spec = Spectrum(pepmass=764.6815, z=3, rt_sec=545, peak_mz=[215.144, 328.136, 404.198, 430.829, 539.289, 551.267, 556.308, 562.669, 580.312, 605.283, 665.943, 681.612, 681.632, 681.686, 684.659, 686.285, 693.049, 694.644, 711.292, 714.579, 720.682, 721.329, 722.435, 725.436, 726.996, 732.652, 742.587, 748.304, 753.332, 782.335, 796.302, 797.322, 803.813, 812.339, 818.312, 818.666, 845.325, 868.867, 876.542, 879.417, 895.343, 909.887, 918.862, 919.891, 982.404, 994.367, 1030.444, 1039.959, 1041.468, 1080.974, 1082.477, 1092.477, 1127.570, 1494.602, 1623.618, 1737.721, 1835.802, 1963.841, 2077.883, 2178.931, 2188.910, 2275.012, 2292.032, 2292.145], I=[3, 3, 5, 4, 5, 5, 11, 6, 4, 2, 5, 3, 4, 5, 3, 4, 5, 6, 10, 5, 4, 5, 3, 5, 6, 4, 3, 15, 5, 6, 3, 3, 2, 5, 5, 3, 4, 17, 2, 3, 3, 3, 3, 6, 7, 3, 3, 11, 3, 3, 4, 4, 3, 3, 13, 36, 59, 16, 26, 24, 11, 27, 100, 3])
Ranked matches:
#1 LTNQVIETHGEC[Carbamidomethyl]QAC[Carbamidomethyl]SSETK [almost certain]
Calculated mass: 2291.0158 Da; Mass error: +3.0 ppm; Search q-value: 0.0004; Measured neutral mass: 2291.023 Da; Residues whose order the peaks leave open: T8-Q13, S16-K20
Fragment matches:
  551.267 y5
  711.292 y6
  782.335 y7
  1494.602 y13
  1623.618 y14
  868.867 y15++
  1835.802 y16
  1963.841 y17
  2077.883 y18
  2178.931 y19
  556.308 b5
  803.813 y14-NH3++
  909.887 y16-NH3++
  1030.444 y18-H2O++
  1080.974 y19-H2O++
  539.289 b5-NH3
  2292.032 precursor

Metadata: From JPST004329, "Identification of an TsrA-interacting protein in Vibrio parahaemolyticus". The study asks how the small protein TsrA represses the type III secretion system 2 regulator VtrB in Vibrio parahaemolyticus. His-tagged TsrA on Ni-NTA beads was incubated with bacterial lysate, and a co-purifying band of about 17 kDa was cut from an SDS-PAGE gel and identified by LC-MS/MS. The sample: organism: Vibrio parahaemolyticus; strain: RIMD2210633. Proteins were cut into peptides with trypsin.